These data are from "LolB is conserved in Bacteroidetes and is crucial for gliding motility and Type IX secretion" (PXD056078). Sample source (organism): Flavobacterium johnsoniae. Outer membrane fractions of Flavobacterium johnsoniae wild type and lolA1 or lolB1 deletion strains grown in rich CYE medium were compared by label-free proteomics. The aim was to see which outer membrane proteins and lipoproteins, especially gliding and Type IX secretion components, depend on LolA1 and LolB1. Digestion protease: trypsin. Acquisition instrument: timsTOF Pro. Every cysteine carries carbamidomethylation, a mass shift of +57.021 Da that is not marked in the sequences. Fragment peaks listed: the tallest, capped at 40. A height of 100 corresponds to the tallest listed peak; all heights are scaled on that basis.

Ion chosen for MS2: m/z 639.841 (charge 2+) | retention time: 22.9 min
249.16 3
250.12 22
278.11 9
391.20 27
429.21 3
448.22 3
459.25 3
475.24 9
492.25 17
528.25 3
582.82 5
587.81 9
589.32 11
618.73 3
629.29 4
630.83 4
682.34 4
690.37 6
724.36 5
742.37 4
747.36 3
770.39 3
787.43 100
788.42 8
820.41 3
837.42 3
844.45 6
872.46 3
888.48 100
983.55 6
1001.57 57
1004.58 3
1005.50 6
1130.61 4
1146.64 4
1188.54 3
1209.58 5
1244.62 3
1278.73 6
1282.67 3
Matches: {"NYITPTNNTIK": 0.99}
Elemental formula: C56H91N15O19
Matched intensity: 75%
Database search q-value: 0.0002
Measured neutral mass: 1277.667 Da
Stretches of unproven order: T6-K11
Ions assigned: {"y6": 690.37, "y7": 787.43, "y8": 888.48, "y9": 1001.57, "y10 2+": 582.82, "b2": 278.11, "b3": 391.20, "b4": 492.25, "y7-NH3": 770.39, "y9-H2O": 983.55, "y10-H2O": 1146.64, "a2": 250.12, "precursor-H2O 2+": 630.83, "internal-PTNNT": 528.25}